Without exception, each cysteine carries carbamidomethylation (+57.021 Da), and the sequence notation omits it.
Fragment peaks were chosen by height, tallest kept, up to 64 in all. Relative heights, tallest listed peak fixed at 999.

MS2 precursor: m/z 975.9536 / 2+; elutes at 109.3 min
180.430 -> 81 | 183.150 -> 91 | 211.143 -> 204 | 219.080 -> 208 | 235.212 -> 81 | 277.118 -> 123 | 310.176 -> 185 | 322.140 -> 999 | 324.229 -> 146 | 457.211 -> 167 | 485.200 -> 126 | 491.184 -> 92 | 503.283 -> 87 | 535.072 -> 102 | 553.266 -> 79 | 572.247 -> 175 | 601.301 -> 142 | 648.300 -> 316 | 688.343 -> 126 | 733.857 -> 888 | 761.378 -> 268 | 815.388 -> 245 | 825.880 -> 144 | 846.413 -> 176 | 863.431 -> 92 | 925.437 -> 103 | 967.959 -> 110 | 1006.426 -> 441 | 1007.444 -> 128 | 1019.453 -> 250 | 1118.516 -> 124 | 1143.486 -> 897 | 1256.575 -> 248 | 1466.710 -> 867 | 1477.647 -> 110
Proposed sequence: TGYYPLIHCGTSFGSYK, 99%
Intensity explained: 72%
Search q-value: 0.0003
Protein's organism: Aquifex aeolicus
Observed mass: 1949.893 Da
Residues the ladder does not order: G2-Y3, P5-L6, G10-S12, F13-S15, Y16-K17
Peak labels:
internal PL-CO 183.15
internal PL 211.14
y2 310.18
b3 322.14
internal PLI 324.23
a4 457.21
b4 485.20
b9++ 553.27
y10++ 572.25
y5 601.30
y13++ 733.86
y14++ 815.39
y8 846.41
y16++ 925.44
y9 1006.43
y10 1143.49
y11 1256.58
y13 1466.71

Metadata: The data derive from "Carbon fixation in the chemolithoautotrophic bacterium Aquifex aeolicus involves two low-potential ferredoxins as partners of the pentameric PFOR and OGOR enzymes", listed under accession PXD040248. The sample derives from Aquifex aeolicus. The sample: strain: VF5; material: cells; medium: SME mineral medium with thiosulfate under H2/CO2; time: late exponential phase; extract: total protein extract (5% SDS), S-Trap digestion. Proteins were proteolysed with trypsin. The peptide ions were fragmented by HCD; the mass spectrometer was Q Exactive.